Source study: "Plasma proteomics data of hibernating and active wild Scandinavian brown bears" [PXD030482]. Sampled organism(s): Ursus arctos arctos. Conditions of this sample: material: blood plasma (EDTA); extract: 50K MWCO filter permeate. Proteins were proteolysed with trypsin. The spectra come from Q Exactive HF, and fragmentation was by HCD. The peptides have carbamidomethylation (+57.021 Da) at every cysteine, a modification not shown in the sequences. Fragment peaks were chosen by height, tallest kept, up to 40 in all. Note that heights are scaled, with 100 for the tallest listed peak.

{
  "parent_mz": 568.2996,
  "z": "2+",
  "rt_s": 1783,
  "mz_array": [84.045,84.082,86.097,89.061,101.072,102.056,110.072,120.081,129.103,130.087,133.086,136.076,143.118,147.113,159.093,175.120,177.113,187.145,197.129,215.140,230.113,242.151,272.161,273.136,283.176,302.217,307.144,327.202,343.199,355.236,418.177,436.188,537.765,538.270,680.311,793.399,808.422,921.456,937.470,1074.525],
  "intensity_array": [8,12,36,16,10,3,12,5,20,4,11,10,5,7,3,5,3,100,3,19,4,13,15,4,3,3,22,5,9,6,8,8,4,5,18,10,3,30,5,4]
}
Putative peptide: TLGAIIMECK
ID confidence: confident, 99%
Mods: only the fixed ones
Calculated mass: 1134.5777 Da
Precursor error: +6.1 ppm
Neutral mass: 1134.585 Da
Labelled peaks:
E-H2O immonium 84.045
K-NH3 immonium 84.082
L/I immonium 86.097
E immonium 102.056
y1-H2O 129.103
y1-NH3 130.087
y1 147.113
a2 187.145
b2-H2O 197.129
b2 215.140
internal-LGA 242.151
b3 272.161
y2 307.144
b4 343.199
internal-LGAI 355.236
y3-H2O 418.177
y3 436.188
y5 680.311
y6 793.399
y8 921.456